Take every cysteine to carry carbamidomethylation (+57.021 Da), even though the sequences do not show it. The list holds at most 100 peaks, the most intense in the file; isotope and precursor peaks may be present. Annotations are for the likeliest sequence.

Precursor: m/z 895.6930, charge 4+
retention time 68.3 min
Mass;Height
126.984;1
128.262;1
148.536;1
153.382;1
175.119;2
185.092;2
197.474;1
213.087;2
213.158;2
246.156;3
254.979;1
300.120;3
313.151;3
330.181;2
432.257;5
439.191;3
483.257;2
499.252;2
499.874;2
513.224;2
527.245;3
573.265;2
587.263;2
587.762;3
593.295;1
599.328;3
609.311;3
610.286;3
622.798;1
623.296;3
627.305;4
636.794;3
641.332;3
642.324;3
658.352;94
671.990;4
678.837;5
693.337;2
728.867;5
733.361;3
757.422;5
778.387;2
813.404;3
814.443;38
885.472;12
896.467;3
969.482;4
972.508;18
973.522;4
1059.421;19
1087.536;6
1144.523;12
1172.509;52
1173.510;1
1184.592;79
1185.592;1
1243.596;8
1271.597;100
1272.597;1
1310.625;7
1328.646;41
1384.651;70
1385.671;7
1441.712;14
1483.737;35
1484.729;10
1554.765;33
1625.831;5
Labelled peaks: 175.119 y1+, 185.092 int(PS), 213.087 int(PD), 213.158 int(LV), 246.156 y2+, 300.120 int(SPD), 313.151 int(PSQ), 432.257 y4+, 483.257 int(PSQLG), 527.245 int(PDSAGV), 627.305 y13-H2O++, 641.332 y6-NH3+, 658.352 y6+, 733.361 b14-H2O++, 757.422 y7+, 813.404 b16++, 814.443 y8+, 885.472 y9+, 972.508 y10+, 1059.421 b10+, 1087.536 y11+, 1144.523 a11+, 1172.509 b11+, 1173.510 b11+ iso1, 1184.592 y12+, 1185.592 y12+ iso1, 1271.597 b12+, 1272.597 b12+ iso1, 1310.625 y14-H2O+, 1328.646 y14+, 1384.651 b13+, 1441.712 y15+, 1483.737 b14+, 1484.729 b14+ iso1, 1554.765 b15+, 1625.831 b16+
Best candidate: FAGSYHGHSDLVLVAAGSGPSQLGSPDSAGVPESVAR
Posterior probability: 99%
Modified residues: none | Molecular formula: C155H239N45O53 | Calculated monoisotopic mass: 3578.7390 Da | Precursor mass error: +1.1 ppm | Intensity explained: 89% | Species: Staphylococcus aureus | Precursor neutral mass: 3578.743 Da

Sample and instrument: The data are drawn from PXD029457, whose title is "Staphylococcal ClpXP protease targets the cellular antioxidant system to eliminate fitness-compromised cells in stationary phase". Sample from Staphylococcus aureus. The proteins underwent trypsin digestion. Data were collected on Orbitrap Fusion Lumos.